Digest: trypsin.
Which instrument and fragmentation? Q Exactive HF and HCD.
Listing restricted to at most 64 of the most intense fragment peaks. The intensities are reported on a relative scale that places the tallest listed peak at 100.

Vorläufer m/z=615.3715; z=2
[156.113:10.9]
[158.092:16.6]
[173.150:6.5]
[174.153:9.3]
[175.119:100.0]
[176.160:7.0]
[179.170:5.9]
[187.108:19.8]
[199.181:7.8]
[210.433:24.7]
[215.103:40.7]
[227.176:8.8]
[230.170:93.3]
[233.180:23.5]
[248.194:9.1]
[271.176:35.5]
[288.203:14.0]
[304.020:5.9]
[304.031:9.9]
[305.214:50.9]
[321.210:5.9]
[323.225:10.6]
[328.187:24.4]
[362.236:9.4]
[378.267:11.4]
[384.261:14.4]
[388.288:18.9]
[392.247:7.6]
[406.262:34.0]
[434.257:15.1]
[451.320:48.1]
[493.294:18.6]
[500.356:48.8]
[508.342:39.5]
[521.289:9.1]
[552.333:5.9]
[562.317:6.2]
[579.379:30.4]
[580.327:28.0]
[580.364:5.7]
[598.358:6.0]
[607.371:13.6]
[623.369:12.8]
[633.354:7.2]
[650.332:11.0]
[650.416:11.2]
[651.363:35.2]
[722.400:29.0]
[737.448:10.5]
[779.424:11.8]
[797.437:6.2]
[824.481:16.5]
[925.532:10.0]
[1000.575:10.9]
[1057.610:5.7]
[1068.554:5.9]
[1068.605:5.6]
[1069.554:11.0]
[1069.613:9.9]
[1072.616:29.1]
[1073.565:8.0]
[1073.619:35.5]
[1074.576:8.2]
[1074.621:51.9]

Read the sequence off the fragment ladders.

Precursor m/z = 615.3715, charge = 2+, neutral mass = 1228.728 Da.

Reading the y ions from the C-terminus, with water plus a proton (19.018) as the start:
y1 451.320: +432.302 = K(+304.21)
y2 508.342: +57.022 = G
y3 579.379: +71.037 = A
y4 650.416: +71.037 = A
y5 737.448: +87.032 = S
y6 824.481: +87.033 = S
From: last y ion; to: whole peptide (MH+); difference: 405.25 = T with the terminal +304.21

b series | from N-terminus | start H+ (1.007):
b1 406.262: +405.255 = T with the terminal +304.21
b2 493.294: +87.032 = S
b3 580.327: +87.033 = S
b4 651.363: +71.036 = A
b5 722.400: +71.037 = A
b6 779.424: +57.024 = G
(MH+ - H2O) less the final b ion: 432.30 = K(+304.21)

Matched to [TMTpro]-TSSAAGK[TMTpro], 1228.727 Da calc.

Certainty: 0.99
Identified fragments: 305.214: cleaved tag; 378.267: a1; 406.262: b1; 451.320: y1; 493.294: b2; 508.342: y2; 552.333: a3; 562.317: b3-H2O; 579.379: y3; 580.327: b3; 623.369: a4; 633.354: b4-H2O; 650.416: y4; 651.363: b4; 722.400: b5; 737.448: y5; 779.424: b6; 824.481: y6